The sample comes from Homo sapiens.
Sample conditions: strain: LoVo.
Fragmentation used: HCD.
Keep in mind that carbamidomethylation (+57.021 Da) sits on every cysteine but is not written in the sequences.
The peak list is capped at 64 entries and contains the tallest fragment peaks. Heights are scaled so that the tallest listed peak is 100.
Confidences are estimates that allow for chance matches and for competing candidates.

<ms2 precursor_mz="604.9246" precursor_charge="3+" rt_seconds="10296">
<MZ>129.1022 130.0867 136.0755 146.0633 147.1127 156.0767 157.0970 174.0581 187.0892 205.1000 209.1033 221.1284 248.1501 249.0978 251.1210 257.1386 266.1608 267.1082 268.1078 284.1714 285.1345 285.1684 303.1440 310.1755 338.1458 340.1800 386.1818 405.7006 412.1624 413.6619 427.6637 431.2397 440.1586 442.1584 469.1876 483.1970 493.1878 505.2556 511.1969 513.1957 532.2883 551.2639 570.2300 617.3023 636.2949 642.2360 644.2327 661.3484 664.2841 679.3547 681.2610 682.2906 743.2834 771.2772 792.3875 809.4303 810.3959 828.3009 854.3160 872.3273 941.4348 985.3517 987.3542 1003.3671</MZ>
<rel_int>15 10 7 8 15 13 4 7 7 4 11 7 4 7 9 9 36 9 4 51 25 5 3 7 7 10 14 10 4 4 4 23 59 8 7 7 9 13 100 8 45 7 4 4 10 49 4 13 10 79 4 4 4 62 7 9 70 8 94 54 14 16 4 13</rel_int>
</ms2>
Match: (+42.01)-MEHAMETMMFTFHK
Match probability: 99%
Alternatives: nothing close
Formula: C79H117N19O22S4
Matched intensity: 84%
Protein: Protein S100-A10 (S100A10, P60903)
Location: 5-18
Neutral mass: 1811.752 Da
Order not shown by the fragments: E2-H3
Fragment ions: 129.1022 [y1-18], 130.0867 [y1-17], 146.0633 [a1], 147.1127 [y1], 174.0581 [b1], 209.1033 [internal-HA], 249.0978 [internal-EH-18], 257.1386 [internal-FH-28], 266.1608 [y2-18], 267.1082 [internal-EH], 284.1714 [y2], 285.1345 [internal-FH], 338.1458 [internal-EHA], 340.1800 [y5^2], 386.1818 [internal-TFH], 405.7006 [y6^2], 412.1624 [a3], 427.6637 [b7-18^2], 431.2397 [y3], 440.1586 [b3], 469.1876 [internal-EHAM], 493.1878 [b4-18], 511.1969 [b4], 532.2883 [y4], 642.2360 [b5], 661.3484 [y5-18], 679.3547 [y5], 743.2834 [a6], 771.2772 [b6], 792.3875 [y6-18], 810.3959 [y6], 854.3160 [b7-18], 872.3273 [b7], 941.4348 [y7], 985.3517 [b8-18], 1003.3671 [b8]